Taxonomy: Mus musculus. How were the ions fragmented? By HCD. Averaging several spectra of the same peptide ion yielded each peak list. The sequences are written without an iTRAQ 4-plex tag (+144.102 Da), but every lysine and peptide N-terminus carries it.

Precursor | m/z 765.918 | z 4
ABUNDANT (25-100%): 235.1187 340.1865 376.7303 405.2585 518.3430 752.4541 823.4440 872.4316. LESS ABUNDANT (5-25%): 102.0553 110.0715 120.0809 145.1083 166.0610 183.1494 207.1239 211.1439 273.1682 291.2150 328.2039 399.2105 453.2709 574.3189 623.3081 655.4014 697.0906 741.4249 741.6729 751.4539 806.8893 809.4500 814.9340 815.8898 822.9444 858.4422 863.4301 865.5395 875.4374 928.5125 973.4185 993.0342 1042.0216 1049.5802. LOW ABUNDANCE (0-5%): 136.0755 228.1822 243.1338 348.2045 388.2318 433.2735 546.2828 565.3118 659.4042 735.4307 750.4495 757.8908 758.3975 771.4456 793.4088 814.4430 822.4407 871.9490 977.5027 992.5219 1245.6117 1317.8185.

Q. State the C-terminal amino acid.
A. It is lysine (K).

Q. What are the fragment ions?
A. 291.2150 is y1, 405.2585 is y2, 518.3430 is y3, 655.4014 is y4, 328.2039 is y4^2+, 752.4541 is y5, 376.7303 is y5^2+, 865.5395 is y6, 433.2735 is y6^2+, 659.4042 is y10^2+, 273.1682 is b1, 973.4185 is b7, 1245.6117 is b8, 623.3081 is b8^2+, 815.8898 is b12^2+, 872.4316 is b13^2+, 977.5027 is b15^2+, 1042.0216 is b16^2+, 388.2318 is y2-17, 735.4307 is y5-17, 399.2105 is b3-98, 546.2828 is b4-98, 875.4374 is b7-98, 574.3189 is b8-98^2+, 806.8893 is b12-18^2+, 823.4440 is b13-98^2+, 863.4301 is b13-18^2+, 928.5125 is b15-98^2+, 993.0342 is b16-98^2+, 1049.5802 is b17-98^2+, 741.4249 is precursor-98^4+, 183.1494 is IP-28 internal, 207.1239 is PH-28 internal, 211.1439 is IP internal, 235.1187 is PH internal, 243.1338 is IE internal, 340.1865 is PIE internal, 348.2045 is IPH internal, 453.2709 is IPIE internal, 102.0553 is E immonium, 110.0715 is H immonium, 120.0809 is F immonium, 145.1083 is intact tag, 741.6729 is precursor-98^4+ M+1

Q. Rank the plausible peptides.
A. QGS[+79.9663]FTIDKPSSNIPIELIPHINK
P(correct): 90%
Alternative assignments: QGSFT[+79.9663]IDKPSSNIPIELIPHINK (prob. 10%)

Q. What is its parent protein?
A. Centrosomal protein of 170 kDa (Cep170, Q6A065), residues 827 to 849.

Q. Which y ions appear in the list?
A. y1, y2, y3, y4, y5, y6 and y10.